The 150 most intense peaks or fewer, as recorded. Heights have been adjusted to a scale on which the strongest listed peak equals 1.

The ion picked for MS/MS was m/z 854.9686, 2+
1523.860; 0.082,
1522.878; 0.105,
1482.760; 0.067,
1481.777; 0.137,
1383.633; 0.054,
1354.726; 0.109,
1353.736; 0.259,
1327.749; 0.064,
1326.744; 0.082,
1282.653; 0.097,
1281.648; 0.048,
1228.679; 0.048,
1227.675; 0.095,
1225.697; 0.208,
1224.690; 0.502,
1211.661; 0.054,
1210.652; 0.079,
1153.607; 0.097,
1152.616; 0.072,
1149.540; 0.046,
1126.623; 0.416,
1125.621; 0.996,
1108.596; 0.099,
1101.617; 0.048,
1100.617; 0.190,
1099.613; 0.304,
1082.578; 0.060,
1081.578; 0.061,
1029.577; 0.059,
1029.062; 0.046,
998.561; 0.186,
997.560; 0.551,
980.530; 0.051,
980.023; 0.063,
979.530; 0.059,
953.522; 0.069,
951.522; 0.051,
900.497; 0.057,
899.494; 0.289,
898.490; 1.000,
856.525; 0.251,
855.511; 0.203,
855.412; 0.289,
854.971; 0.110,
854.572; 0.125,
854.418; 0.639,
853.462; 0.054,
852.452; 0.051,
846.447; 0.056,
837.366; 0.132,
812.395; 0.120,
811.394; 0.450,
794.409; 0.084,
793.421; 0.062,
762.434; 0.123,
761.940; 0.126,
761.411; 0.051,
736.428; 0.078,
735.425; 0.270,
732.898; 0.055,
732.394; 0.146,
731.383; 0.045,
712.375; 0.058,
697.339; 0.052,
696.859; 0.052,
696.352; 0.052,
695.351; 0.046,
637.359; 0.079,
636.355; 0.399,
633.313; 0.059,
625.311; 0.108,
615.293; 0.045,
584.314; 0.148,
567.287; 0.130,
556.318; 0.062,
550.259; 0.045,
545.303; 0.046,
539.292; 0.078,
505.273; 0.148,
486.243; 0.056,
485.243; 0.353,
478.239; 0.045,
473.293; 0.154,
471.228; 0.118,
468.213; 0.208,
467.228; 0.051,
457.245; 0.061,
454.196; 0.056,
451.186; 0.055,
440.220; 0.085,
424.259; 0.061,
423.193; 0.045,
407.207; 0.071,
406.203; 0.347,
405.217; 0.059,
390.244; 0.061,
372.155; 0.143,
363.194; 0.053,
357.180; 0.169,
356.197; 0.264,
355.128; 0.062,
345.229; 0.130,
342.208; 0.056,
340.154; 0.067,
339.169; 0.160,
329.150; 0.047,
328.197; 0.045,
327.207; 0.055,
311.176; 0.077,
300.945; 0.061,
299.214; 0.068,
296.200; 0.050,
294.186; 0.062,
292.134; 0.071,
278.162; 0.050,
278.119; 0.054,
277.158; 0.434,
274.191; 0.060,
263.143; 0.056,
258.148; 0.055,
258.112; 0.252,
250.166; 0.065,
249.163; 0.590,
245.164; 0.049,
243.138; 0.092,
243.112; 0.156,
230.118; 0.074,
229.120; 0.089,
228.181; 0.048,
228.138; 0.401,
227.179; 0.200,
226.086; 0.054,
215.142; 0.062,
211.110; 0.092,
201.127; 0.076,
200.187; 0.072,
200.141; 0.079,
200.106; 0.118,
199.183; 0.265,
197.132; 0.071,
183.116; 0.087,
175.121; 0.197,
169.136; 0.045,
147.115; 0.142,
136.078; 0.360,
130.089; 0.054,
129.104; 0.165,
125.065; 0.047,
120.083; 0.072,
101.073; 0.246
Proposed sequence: LNQEVQVYVYQAVR
Reliability: 99%
Modified residues: none | Calculated monoisotopic mass: 1707.8944 Da | Precursor error: +16.5 ppm | Cleavages seen: 12 of 13 | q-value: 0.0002 | Stretches of unproven order: L1-N2
Fragment assignments:
898.490 y7
1125.621 y9
997.560 y8
1224.690 y10
1126.623 y9 isotope
228.138 b2
636.355 y5
136.078 Imm-Y
485.243 b4
899.494 y7 isotope
735.425 y6
356.197 b3
1353.736 y11
258.112 QE internal
101.073 Imm-Q
1225.697 y10 isotope
468.213 b4-NH3
175.121 y1
998.561 y8 isotope
357.180 QEV internal
339.169 b3-NH3
243.112 NQ internal
473.293 y4
584.314 b5
732.394 y12-H2O²⁺
372.155 NQE internal
567.287 b5-NH3
345.229 y3
471.228 NQEV internal
200.106 QA internal
854.971 precursor²⁺
1108.596 y9-NH3
211.110 b2-NH3
229.120 EV internal
794.409 b7-NH3
637.359 y5 isotope
200.141 a2
736.428 y6 isotope
201.127 EV-CO internal
230.118 QE-CO internal
292.134 YQ internal
556.318 a5
457.245 a4
274.191 y2
712.375 b6
900.497 y7 2nd isotope
846.447 precursor-NH3²⁺
486.243 b4 isotope
263.143 VY internal
327.207 VQV internal
732.898 y12-H2O²⁺ isotope
467.228 b4-H2O
695.351 b6-NH3
Probably mixed in: YIEVVGTYNPVVQPAAVKVEEEK/3 at m/z 854.47, with y1 147.115, b2 277.158, b3 406.203, b4 505.273, y5 633.313, y6 761.411, y10 1099.613, y11 1227.675, y12 1326.744, y14 1522.878

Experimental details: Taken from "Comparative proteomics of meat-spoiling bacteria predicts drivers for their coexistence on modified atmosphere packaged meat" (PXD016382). Cleavage enzyme: trypsin. Peptides were fragmented with HCD and the spectra were recorded on Q Exactive HF-X.